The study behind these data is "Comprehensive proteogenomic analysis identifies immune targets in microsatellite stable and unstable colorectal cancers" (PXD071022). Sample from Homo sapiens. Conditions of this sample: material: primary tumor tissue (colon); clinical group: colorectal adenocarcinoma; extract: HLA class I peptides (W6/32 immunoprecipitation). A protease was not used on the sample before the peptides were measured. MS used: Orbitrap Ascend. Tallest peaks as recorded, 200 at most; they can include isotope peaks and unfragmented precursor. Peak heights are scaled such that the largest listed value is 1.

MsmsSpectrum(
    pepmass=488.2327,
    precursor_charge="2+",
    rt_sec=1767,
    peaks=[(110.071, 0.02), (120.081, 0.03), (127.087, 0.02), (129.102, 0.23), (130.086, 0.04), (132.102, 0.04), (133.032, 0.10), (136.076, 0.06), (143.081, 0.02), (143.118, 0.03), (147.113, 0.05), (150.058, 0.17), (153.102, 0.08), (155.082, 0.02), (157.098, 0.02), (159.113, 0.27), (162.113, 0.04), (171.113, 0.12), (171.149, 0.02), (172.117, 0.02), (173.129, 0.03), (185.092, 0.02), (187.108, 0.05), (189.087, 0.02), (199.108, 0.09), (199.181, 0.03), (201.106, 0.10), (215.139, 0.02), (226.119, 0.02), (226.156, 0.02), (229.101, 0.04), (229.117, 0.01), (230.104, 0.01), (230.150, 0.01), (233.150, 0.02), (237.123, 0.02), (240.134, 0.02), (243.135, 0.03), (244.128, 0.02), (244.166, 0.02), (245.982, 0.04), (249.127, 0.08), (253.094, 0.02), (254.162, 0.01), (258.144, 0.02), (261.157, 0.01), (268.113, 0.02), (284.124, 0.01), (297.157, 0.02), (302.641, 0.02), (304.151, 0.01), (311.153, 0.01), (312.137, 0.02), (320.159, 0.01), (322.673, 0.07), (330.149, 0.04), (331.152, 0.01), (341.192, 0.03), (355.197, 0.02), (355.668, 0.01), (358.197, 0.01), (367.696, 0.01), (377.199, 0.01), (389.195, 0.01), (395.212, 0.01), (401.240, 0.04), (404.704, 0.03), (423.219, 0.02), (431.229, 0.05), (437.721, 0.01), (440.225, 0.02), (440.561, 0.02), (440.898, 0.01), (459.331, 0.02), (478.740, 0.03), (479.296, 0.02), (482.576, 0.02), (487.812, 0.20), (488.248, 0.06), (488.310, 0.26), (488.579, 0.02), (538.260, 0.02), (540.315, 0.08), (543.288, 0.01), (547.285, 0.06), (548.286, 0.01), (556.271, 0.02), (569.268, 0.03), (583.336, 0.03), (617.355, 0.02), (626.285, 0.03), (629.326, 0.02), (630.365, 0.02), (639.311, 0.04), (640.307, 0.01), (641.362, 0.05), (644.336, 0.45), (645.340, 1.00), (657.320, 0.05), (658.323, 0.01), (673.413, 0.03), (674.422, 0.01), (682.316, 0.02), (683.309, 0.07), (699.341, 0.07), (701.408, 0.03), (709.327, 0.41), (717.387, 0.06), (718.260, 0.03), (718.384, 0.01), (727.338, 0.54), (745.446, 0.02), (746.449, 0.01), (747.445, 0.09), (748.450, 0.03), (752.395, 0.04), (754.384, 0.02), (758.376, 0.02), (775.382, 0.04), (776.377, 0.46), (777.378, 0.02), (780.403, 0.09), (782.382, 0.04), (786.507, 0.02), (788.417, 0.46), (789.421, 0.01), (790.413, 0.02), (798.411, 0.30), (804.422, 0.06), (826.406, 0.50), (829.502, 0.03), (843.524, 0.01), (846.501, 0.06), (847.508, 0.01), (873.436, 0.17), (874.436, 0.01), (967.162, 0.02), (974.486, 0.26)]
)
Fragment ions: 150.058 = y1, 240.134 = internal GTV-H2O, 249.127 = y2, 254.162 = b2, 258.144 = internal GTV, 284.124 = internal PGE, 404.704 = b8-H2O^2+, 440.225 = b4, 569.268 = b5, 626.285 = b6, 699.341 = a7, 709.327 = b7-H2O, 727.338 = b7, 798.411 = a8, 826.406 = b8
Proposed sequence: RPGEEGTVM
Probability: 99%
Share of listed intensity explained: 24%
Protein match: Mitochondrial import receptor subunit TOM40 homolog (TOMM40, O96008)
Protein's organism: Homo sapiens
Measured neutral mass: 974.451 Da
Order not fixed by the main ion series: R1-P2, G3-E4